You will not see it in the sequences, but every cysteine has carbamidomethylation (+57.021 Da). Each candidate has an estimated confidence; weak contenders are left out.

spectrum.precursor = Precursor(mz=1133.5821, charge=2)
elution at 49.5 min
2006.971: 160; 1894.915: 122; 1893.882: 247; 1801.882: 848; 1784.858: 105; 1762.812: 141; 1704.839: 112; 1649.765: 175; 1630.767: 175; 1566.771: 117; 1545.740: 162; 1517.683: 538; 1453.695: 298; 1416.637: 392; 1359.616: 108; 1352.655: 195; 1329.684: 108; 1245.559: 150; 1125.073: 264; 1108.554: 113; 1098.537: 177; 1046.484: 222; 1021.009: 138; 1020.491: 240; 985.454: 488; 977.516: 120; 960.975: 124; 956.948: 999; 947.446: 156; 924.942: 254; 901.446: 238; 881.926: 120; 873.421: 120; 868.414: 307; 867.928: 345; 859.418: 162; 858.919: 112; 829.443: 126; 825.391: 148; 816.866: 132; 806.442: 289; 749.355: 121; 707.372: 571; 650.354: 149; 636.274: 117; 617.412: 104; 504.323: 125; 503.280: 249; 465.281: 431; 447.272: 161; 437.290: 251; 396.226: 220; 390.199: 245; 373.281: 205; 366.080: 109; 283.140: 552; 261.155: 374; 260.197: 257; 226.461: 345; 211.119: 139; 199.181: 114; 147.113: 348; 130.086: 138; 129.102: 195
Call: IITHPNFNGNTLDN(-nh3)DIMLIK
Conf.: medium
Annotation:
1801.88	y16
465.28	b4
147.11	y1
1125.07	prec-NH3 2+
260.20	y2
437.29	a4
1893.88	b17
1020.49	y18 2+
901.45	y16 2+
373.28	y3
129.10	y1-H2O
1649.77	b15
447.27	b4-H2O
2006.97	b18
947.45	b17 2+
825.39	b15 2+
130.09	y1-NH3
816.87	b15-NH3 2+
829.44	y7
504.32	y4
960.98	y17-H2O 2+
881.93	b16 2+
873.42	b16-NH3 2+
199.18	a2
1108.55	b10
1704.84	y15
1329.68	y12
1784.86	y16-NH3
617.41	y5

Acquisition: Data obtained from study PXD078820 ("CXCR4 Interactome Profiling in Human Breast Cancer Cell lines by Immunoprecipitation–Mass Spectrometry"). organism=Homo sapiens. Sample conditions: material: breast cancer cells; treatment: IgG control immunoprecipitation. The protease here was trypsin. The instrument was Q Exactive HF, and the fragmentation method was HCD.